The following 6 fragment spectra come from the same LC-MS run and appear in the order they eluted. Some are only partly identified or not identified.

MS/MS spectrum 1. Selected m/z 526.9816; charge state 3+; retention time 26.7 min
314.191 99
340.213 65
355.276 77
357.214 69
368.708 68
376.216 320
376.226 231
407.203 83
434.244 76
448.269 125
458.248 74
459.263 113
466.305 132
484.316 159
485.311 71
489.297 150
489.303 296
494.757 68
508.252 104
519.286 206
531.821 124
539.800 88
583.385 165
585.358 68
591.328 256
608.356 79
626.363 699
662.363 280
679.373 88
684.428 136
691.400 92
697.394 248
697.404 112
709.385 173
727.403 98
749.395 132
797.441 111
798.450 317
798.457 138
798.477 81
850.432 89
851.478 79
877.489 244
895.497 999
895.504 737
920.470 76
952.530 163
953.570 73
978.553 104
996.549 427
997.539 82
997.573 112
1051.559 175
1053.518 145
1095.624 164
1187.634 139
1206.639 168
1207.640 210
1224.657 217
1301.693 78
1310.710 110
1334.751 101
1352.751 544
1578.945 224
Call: LLKEVTPTAHIAASK
Assignment confidence: very high, 99%
Bond coverage: 10 of 14
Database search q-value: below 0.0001
Source protein: Gliding motility-associated C-terminal domain-containing protein (D1632_13400, A0A3M7L9A1)
Observed mass: 1577.923 Da
Ion assignments:
355.276: b3
357.214: internal KEV
376.216: y4
407.203: internal PTAH
466.305: b4-H2O
484.316: b4
489.303: y5
539.800: y11-NH3(2+)
583.385: b5
591.328: internal PTAHIA
608.356: y6-H2O
626.363: y6
684.428: b6
697.404: y7
798.450: y8
877.489: y9-H2O
895.497: y9
953.570: b9
978.553: y10-H2O
996.549: y10
1095.624: y11
1206.639: y12-H2O
1207.640: y12-NH3
1224.657: y12
1334.751: y13-H2O
1352.751: y13

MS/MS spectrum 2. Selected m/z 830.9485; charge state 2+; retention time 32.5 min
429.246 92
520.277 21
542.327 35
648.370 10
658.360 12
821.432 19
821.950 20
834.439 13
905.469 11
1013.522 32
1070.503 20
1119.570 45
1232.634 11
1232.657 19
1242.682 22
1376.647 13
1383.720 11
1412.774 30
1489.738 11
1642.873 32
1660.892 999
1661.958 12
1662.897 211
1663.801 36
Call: FTGLTKGEAVDIPGQK
Assignment confidence: very high, 99%
Bond coverage: 8 of 15
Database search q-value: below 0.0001
Source protein: Outer membrane protein assembly factor BamA (bamA, A0A3M7TE86)
Observed mass: 1659.882 Da
Ion assignments:
429.246: y4
520.277: b5
542.327: y5
648.370: b6
821.950: p-H2O(2+)
834.439: b8
905.469: b9
1013.522: y10
1119.570: b11
1232.657: b12
1242.682: y12
1412.774: y14
1660.892: p

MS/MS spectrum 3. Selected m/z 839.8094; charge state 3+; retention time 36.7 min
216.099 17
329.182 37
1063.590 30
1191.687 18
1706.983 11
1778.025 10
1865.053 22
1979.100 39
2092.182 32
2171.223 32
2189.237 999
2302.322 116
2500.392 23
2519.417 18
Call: TNIPINSATTLTVKPGLSNPHTIK
Assignment confidence: high, 90%
Bond coverage: 9 of 23
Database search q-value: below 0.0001
Source protein: Uncharacterized protein (D1632_17050, A0A3M7L5L1)
Observed mass: 2516.406 Da
Ion assignments:
216.099: b2
329.182: b3
1063.590: y10
1191.687: y11
1706.983: y16
1778.025: y17
1865.053: y18
1979.100: y19
2092.182: y20
2171.223: y21-H2O
2189.237: y21
2302.322: y22

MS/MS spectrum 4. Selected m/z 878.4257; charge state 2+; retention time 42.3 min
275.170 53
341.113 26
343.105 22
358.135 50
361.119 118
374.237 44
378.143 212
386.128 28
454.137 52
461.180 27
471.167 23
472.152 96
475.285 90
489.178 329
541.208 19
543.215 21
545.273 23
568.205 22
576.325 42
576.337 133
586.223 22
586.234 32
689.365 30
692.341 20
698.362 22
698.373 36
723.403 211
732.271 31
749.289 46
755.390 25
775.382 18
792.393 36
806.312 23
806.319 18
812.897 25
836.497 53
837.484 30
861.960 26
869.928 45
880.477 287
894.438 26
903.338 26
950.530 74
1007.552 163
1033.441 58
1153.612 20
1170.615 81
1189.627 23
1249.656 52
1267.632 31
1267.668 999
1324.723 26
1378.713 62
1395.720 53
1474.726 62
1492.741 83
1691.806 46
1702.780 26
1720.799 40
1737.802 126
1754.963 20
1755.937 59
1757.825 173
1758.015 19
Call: MDNQPYGNLFTTVQK
Assignment confidence: very high, 99%
Bond coverage: 13 of 14
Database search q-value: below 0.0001
Observed mass: 1754.837 Da
Ion assignments:
275.170: y2
343.105: b3-H2O
358.135: internal DNQ
361.119: b3
374.237: y3
461.180: a4
471.167: b4-H2O
472.152: b4-NH3
475.285: y4
489.178: b4
545.273: internal PYGNL
576.337: y5
586.234: b5
689.365: y12-H2O(2+)
692.341: internal PYGNLF
698.362: y12(2+)
723.403: y6
732.271: b6-NH3
749.289: b6
755.390: y13(2+)
806.312: b7
812.897: y14(2+)
836.497: y7
903.338: b8-NH3
950.530: y8
1007.552: y9
1033.441: b9
1170.615: y10
1249.656: y11-H2O
1267.668: y11
1378.713: y12-NH3
1395.720: y12
1492.741: y13-NH3

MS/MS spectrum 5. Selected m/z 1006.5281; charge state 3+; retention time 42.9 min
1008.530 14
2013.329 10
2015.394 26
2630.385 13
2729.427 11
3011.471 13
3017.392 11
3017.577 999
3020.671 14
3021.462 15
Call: C(cam)KVIDNGFAIYHGPINQNLKFENVVK
Assignment confidence: low, 60%
Observed mass: 3016.562 Da
Ion assignments:
2630.385: y23
2729.427: y24
3017.577: p

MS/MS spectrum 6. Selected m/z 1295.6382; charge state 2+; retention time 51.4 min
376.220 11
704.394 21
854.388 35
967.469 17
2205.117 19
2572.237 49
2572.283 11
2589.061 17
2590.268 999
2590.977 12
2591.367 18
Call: VDGNPEEILAQNSYNELSQLQTK
Assignment confidence: low, 60%
Observed mass: 2589.262 Da
Ion assignments:
376.220: y3
704.394: y6
854.388: b8
967.469: b9
2205.117: y19
2590.268: p

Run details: The sample was obtained from Chryseobacterium nematophagum. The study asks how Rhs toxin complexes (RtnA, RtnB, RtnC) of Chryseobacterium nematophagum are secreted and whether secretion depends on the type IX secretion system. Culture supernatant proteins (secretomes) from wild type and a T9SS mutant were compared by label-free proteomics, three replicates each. Conditions of this sample: material: culture supernatant (secreted proteins); genotype: wild type; time: overnight culture; extract: TCA precipitation. The protease here was trypsin. The data come from timsTOF HT.